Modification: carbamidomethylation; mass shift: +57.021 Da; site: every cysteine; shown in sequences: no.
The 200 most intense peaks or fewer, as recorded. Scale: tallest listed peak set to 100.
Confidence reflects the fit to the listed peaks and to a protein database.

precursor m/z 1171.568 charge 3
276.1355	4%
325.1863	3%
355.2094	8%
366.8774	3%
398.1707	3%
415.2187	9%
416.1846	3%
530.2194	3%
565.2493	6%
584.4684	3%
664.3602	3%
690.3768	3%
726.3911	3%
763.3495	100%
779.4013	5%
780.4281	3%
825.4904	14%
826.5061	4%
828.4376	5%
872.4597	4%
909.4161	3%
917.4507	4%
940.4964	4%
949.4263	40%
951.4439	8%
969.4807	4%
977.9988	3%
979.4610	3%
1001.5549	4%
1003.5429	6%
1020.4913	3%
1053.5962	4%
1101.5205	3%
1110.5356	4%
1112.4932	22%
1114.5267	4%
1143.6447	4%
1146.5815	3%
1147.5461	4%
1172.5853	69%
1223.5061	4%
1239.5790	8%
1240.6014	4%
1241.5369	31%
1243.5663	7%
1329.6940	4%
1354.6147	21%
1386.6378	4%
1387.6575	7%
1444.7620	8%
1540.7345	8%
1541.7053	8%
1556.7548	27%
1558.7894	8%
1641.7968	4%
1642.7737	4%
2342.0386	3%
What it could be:
- SVDLPTLGGSLQYIIGEQTWIEYWPTSDESK: 90%
Modifications: none | Formula: C160H238N36O53 | Share of listed intensity explained: 46% | Backbone bonds with an ion: 9 of 30 | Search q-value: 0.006 | From protein: Complement C3 (c3a.2, Q3MU74) | Position in protein: 1596-1626 | Organism: Danio rerio | Cleavage: one end was not made by the enzyme
Peak assignments: y(5) = 565.2493 | y(7) = 763.3495 | y(8) = 949.4263 | y(9) = 1112.4932 | y(10) = 1241.5369 | y(11) = 1354.6147 | b(4) = 415.2187 | b(7) = 726.3911 | b(14) = 1444.7620 | y(10)-H2O = 1223.5061 | y(27)-H2O^2+ = 1540.7345

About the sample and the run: The sample under study is from Danio rerio. Conditions of this sample: material: regenerating mandible tissue. Protease for the digest: trypsin. The instrument was Q Exactive HF. These are deconvoluted peaks, so an ion of higher charge, the precursor included, can appear at its 1+ m/z.